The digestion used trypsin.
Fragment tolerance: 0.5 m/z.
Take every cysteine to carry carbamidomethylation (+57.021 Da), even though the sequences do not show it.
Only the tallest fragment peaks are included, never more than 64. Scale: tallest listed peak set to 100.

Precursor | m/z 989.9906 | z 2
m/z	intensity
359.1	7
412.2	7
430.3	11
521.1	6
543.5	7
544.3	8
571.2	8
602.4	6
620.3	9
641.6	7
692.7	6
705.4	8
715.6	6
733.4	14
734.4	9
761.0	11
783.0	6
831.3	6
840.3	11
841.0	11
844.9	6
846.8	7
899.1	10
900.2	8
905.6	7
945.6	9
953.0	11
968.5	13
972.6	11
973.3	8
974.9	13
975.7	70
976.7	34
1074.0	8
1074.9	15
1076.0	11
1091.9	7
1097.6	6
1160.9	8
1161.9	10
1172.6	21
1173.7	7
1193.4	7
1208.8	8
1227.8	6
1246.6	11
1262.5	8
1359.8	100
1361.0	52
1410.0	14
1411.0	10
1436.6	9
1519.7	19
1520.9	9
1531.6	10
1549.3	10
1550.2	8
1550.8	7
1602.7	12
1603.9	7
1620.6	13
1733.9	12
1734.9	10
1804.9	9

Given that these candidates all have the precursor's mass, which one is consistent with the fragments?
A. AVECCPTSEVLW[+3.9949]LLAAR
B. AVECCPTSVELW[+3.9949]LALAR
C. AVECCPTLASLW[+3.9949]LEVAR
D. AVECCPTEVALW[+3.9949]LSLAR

Option B: AVECCPTSVELW[+3.9949]LALAR. Matches among the b and y ions: 18 for A, 20 for B, 8 for C and 10 for D.

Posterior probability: 0.90
Peaks accounted for: 359.1 -> y3 +LAR; 430.3 -> y4 +A; 543.5 -> y5 +L; 733.4 -> y6 +W[+3.9949]; 846.8 -> y7 +L; 975.7 -> y8 +E; 1074.9 -> y9 +V; 1161.9 -> y10 +S; 1359.8 -> y12 +PT; 1519.7 -> y13 +C; 620.3 -> b5; 1246.6 -> b11; 1436.6 -> b12 +W[+3.9949]; 1620.6 -> b14 +LA; 1733.9 -> b15 +L; 1804.9 -> b16 +A; 412.2 -> y4-H2O; 715.6 -> y6-H2O; 945.6 -> y16-H2O++; 602.4 -> b5-H2O; 1531.6 -> b13-H2O; 1602.7 -> b14-H2O; 976.7 -> y8 isotope; 1076.0 -> y9 isotope; 1361.0 -> y12 isotope; 1520.9 -> y13 isotope; 1603.9 -> b14-H2O isotope; 1734.9 -> b15 isotope